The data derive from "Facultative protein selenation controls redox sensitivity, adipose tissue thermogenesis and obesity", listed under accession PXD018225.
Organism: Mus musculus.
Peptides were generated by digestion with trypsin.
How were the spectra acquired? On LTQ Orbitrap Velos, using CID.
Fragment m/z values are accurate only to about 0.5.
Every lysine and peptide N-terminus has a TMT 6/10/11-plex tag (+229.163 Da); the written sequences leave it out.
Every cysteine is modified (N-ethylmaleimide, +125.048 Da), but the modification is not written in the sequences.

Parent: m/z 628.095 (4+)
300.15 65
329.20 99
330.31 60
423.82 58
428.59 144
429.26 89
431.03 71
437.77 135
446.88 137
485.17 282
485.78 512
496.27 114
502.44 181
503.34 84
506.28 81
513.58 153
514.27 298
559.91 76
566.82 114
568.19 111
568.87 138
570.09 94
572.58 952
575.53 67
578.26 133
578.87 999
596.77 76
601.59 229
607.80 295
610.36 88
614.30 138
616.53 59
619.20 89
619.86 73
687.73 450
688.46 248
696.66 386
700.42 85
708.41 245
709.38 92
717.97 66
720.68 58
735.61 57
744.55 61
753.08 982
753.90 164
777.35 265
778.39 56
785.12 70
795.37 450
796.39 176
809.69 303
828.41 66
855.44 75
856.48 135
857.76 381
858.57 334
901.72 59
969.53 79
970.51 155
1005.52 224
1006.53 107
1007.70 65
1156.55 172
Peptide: YISDSPILQQFQHNIHLAR
Match probability: 0.99
Mods: only the fixed ones
Elemental formula: C111[13C]4H178N31[15N]O31
Backbone bonds with an ion: 9 of 18
Protein match: Nicotinamide/nicotinic acid mononucleotide adenylyltransferase 3 (Nmnat3, Q99JR6)
Location: 174-192
Protein's organism: Mus musculus
Measured neutral mass: 2508.351 Da
Residues whose order the peaks leave open: Y1-I2, S3-D4, F11-Q12, H13-I15, H16-R19
Peaks accounted for: 496.27 is y4, 431.03 is y7^2 +HNI, 568.19 is y9^2 +FQ, 696.66 is y11^2 +QQ, 753.08 is y12^2 +L, 502.44 is y12^3, 809.69 is y13^2 +I, 857.76 is y14^2 +P, 572.58 is y14^3, 901.72 is y15^2 +S, 601.59 is y15^3, 506.28 is b2 +YI, 708.41 is b4 +SD, 795.37 is b5 +S, 1005.52 is b7 +PI, 687.73 is b10^2 +LQQ, 970.51 is y8-H2O, 777.35 is b5-H2O, 709.38 is b4+i, 778.39 is b5-H2O+i, 796.39 is b5+i, 1006.53 is b7+i